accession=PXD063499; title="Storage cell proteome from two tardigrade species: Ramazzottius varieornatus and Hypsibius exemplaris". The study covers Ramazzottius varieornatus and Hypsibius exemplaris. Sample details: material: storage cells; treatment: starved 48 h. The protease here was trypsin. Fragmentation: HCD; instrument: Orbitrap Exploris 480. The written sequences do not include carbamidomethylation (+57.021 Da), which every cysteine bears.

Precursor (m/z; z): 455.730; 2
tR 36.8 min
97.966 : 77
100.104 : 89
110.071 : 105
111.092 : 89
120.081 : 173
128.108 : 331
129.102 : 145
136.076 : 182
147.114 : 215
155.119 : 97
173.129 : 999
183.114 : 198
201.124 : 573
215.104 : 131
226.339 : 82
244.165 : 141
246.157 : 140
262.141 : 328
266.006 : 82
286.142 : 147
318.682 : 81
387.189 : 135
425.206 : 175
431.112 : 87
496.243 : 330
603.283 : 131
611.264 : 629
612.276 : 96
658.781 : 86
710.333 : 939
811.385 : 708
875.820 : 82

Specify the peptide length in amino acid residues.
Its length is 8 residues.

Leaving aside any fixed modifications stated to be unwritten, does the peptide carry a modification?
No, there is none to report.

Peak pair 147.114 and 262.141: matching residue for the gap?
The gap equals 115.027 and corresponds to aspartate (D), which has a residue mass of 115.027.

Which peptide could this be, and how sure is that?
VTVDAYDK, very high, 99%

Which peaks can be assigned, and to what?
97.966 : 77 none
100.104 : 89 none
110.071 : 105 none
111.092 : 89 none
120.081 : 173 none
128.108 : 331 none
129.102 : 145 y1-H2O
136.076 : 182 immonium Y
147.114 : 215 y1
155.119 : 97 none
173.129 : 999 a2
183.114 : 198 b2-H2O
201.124 : 573 b2
215.104 : 131 int VD
226.339 : 82 none
244.165 : 141 none
246.157 : 140 none
262.141 : 328 y2
266.006 : 82 none
286.142 : 147 int VDA
318.682 : 81 none
387.189 : 135 int TVDA
425.206 : 175 y3
431.112 : 87 none
496.243 : 330 y4
603.283 : 131 none
611.264 : 629 y5
612.276 : 96 none
658.781 : 86 none
710.333 : 939 y6
811.385 : 708 y7
875.820 : 82 none

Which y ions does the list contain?
y1, y2, y3, y4, y5, y6 and y7.